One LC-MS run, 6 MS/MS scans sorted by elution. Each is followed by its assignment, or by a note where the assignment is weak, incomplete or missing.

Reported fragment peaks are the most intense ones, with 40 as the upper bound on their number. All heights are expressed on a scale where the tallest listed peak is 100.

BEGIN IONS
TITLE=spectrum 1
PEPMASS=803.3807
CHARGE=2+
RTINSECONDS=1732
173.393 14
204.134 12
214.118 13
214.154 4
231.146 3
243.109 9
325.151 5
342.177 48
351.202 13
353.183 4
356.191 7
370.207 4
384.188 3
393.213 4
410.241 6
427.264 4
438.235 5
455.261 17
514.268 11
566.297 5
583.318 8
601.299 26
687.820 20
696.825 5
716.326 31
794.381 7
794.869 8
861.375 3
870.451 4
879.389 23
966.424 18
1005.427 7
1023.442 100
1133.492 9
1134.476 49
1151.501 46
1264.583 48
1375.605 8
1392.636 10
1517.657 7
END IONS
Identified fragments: 204.13 [y2], 351.20 [y3], 514.27 [y4], 601.30 [y5], 716.33 [y6], 879.39 [y7], 966.42 [y8], 1023.44 [y9], 1151.50 [y10], 1264.58 [y11], 1392.64 [y12], 696.83 [y12++], 214.12 [b2], 342.18 [b3], 455.26 [b4], 583.32 [b5], 861.38 [y7-H2O], 1005.43 [y9-H2O], 1133.49 [y10-H2O], 1134.48 [y10-NH3], 1375.61 [y12-NH3], 687.82 [y12-H2O++], 325.15 [b3-NH3], 438.24 [b4-NH3], 566.30 [b5-NH3], 427.26 [a4], 794.38 [p-H2O++], 794.87 [p-NH3++], 243.11 [int. NQ], 356.19 [int. NQL], 370.21 [int. QLQ]
Interpretation: VNQLQGSYN(deam)SYFGK
Estimated confidence: very high
Mods: deamidation on N9
Elemental formula: C72H104N18O24
Share of listed intensity explained: 92%
Cleavages seen: 11 of 13
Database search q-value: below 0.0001
Species: Ferrimicrobium acidiphilum
Residues whose order the peaks leave open: V1-N2, G13-K14

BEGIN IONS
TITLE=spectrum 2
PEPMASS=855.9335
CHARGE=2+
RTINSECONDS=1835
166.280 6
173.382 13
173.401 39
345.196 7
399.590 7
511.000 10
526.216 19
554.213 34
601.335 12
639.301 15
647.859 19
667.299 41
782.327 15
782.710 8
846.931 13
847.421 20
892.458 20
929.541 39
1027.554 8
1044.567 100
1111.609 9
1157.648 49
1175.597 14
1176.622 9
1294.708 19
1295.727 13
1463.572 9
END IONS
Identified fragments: 929.54 [y9], 1044.57 [y10], 1157.65 [y11], 1294.71 [y12], 647.86 [y12++], 554.21 [b5], 667.30 [b6], 782.33 [b7], 526.22 [b10-H2O++], 639.30 [a6], 846.93 [p-H2O++], 847.42 [p-NH3++]
Interpretation: AGC(cam)QHLN(deam)GTQ(deam)ALALVR
Estimated confidence: high
Mods: carbamidomethylation on C3, deamidation on N7 and deamidation on Q10
Elemental formula: C71H119N23O24S
Share of listed intensity explained: 67%
Cleavages seen: 4 of 15
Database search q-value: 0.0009
Species: Ferrimicrobium acidiphilum
Residues whose order the peaks leave open: A1-Q4, G8-R16

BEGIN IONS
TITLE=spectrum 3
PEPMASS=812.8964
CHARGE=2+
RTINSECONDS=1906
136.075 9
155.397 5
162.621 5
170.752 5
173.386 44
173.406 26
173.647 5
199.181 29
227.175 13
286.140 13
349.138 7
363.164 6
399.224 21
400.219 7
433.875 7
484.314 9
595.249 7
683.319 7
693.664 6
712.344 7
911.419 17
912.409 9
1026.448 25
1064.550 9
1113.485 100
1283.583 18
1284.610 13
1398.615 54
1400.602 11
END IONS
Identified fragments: 683.32 [y6], 911.42 [y8], 1026.45 [y9], 1113.49 [y10], 1283.58 [y12], 1398.62 [y13], 227.18 [b2], 399.22 [b4], 199.18 [a2], 286.14 [int. IDG], 136.08 [Y immonium]
Interpretation: LIDGISDVQ(deam)NYSSGR
Estimated confidence: high
Close rivals: LIDGISDVQN(deam)YSSGR (very low)
The doubt is over which residue is modified.
Mods: deamidation on Q9
Elemental formula: C68H109N19O27
Share of listed intensity explained: 62%
Cleavages seen: 7 of 14
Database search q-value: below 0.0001
Species: Ferrimicrobium acidiphilum
Residues whose order the peaks leave open: V8-Q9, N10-R15

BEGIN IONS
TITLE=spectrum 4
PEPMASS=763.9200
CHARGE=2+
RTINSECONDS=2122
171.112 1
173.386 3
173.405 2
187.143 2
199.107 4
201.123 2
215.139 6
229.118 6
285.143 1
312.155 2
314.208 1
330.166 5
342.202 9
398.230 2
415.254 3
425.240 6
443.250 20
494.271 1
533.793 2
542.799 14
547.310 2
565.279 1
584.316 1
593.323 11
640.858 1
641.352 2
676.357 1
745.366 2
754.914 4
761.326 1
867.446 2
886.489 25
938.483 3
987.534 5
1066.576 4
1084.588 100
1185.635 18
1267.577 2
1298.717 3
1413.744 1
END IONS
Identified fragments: 547.31 [y5], 676.36 [y6], 886.49 [y8], 987.53 [y9], 494.27 [y9++], 1084.59 [y10], 542.80 [y10++], 1185.64 [y11], 593.32 [y11++], 1298.72 [y12], 1413.74 [y13], 229.12 [b2], 342.20 [b3], 443.25 [b4], 641.35 [b6], 1066.58 [y10-H2O], 533.79 [y10-H2O++], 584.32 [y11-H2O++], 640.86 [y12-H2O++], 425.24 [b4-H2O], 201.12 [a2], 314.21 [a3], 415.25 [a4], 754.91 [p-H2O++], 171.11 [int. TP-CO], 187.14 [int. IT-CO], 199.11 [int. TP], 215.14 [int. IT], 312.16 [int. N(deam)IT-H2O], 330.17 [int. N(deam)IT]
Interpretation: LN(deam)ITPTPLESQ(deam)LAK
Estimated confidence: very high
Mods: deamidation on N2 and deamidation on Q11
Elemental formula: C68H115N15O24
Share of listed intensity explained: 93%
Cleavages seen: 8 of 13
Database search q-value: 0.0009
Species: Ferrimicrobium acidiphilum
Residues whose order the peaks leave open: P7-L8, S10-K14

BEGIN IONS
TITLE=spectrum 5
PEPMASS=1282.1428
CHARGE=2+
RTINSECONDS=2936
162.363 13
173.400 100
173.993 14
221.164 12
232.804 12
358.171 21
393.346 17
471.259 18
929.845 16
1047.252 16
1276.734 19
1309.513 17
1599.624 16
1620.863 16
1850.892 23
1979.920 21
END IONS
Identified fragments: 1276.73 [y11], 1620.86 [y15], 1850.89 [y17], 1979.92 [y18], 358.17 [b4], 471.26 [b5]
Interpretation: TAGQIIEDDGSAEAEIINYLAQ(deam)IK
Estimated confidence: low
Close rivals: TAGQIIEDDGSAEAEIIN(deam)YLAQIK (very low)
The doubt is over which residue is modified.

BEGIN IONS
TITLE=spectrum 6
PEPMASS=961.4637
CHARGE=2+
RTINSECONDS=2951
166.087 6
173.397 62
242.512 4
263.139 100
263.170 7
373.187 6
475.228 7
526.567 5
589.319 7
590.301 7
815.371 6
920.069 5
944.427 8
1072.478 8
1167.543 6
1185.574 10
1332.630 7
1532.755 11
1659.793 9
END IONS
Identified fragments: 166.09 [y1], 263.14 [y2], 590.30 [y5], 815.37 [b8], 944.43 [b9], 1072.48 [b10], 1185.57 [b11], 1332.63 [b12], 1659.79 [b15], 373.19 [y3-H2O], 1167.54 [b11-H2O], 475.23 [int. FQAQ]
Interpretation: SELGIDEAEQLFQAQPF
Estimated confidence: high
Mods: none
Elemental formula: C86H128N20O30
Share of listed intensity explained: 64%
Cleavages seen: 7 of 16
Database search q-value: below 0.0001
Species: Ferrimicrobium acidiphilum
Termini: one end was not made by the enzyme
Residues whose order the peaks leave open: S1-A8, Q13-Q15

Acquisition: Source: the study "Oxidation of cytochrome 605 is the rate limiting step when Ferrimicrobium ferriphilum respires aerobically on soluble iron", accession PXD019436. Organism: Ferrimicrobium acidiphilum DSM 19497. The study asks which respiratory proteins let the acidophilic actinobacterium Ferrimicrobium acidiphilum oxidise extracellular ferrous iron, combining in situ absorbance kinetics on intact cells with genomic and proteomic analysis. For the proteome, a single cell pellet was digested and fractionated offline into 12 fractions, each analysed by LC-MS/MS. Experimental condition: run type: fraction series; strain: DSM 19497; material: cells; fraction: basic reverse phase fraction 08. Digest: trypsin. Tandem mass spectra were obtained on Orbitrap Fusion by means of HCD fragmentation.